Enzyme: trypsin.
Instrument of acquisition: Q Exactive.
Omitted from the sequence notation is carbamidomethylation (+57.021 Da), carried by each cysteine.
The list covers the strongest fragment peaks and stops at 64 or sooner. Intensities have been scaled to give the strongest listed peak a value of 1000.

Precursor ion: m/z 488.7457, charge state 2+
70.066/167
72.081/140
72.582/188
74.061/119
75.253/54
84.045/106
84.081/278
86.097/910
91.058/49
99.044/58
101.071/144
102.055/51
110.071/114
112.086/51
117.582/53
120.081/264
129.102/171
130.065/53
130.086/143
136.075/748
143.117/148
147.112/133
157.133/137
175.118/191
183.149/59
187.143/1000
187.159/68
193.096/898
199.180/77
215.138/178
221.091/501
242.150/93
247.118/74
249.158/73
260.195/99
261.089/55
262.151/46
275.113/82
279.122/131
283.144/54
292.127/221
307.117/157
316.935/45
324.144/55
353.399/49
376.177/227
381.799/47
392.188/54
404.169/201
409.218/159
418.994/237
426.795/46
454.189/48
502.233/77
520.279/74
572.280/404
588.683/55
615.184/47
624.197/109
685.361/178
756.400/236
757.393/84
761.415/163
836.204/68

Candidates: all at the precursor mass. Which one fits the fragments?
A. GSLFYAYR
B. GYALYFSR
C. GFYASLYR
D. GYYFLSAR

GYALYFSR, labeled B.

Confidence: 99%
Labelled peaks:
y1 +R: 175.12
y2 +S: 262.15
y3 +F: 409.22
y4 +Y: 572.28
y5 +L: 685.36
y6 +A: 756.40
b2 +GY: 221.09
b3 +A: 292.13
y3-NH3: 392.19
a2: 193.10
L/I immonium: 86.10
R-NH3 immonium: 112.09
F immonium: 120.08
Y immonium: 136.08